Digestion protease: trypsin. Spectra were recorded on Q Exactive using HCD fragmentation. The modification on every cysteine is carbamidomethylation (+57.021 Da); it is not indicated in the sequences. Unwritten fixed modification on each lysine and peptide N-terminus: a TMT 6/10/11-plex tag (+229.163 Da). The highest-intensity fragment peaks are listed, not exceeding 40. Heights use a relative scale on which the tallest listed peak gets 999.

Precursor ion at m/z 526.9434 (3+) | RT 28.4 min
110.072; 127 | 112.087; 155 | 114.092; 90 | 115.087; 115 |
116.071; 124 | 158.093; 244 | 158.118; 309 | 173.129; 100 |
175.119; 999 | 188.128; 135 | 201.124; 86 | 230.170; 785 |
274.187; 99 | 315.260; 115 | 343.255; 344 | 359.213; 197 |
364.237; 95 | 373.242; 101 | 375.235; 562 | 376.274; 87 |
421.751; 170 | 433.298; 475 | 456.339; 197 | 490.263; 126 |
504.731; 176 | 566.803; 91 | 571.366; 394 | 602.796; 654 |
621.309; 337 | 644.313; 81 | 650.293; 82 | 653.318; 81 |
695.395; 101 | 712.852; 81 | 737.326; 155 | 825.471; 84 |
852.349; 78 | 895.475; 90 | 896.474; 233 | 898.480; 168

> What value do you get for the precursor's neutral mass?
1577.808 Da, from (m/z − 1.00728) × 3.

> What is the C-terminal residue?
R, arginine.

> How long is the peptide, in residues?
The peptide has 11 residues.

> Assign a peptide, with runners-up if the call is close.
LLDRDSCDTVR
ID confidence: 99%

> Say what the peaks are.
112.087 (imm. R-NH3), 158.093 (y1-NH3), 173.129 (internal-TV-CO), 175.119 (y1), 201.124 (internal-TV), 230.170 (tag ion), 274.187 (y2), 315.260 (a1), 343.255 (b1), 364.237 (b4++), 375.235 (y3), 421.751 (b5++), 456.339 (b2), 490.263 (y4), 504.731 (y8++), 571.366 (b3), 602.796 (b8++), 644.313 (b9-H2O++), 650.293 (y5), 653.318 (b9++), 737.326 (y6), 825.471 (b5-NH3), 852.349 (y7)

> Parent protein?
Hsp70-binding protein 1 (Hspbp1, Q99P31), residues 193 to 203.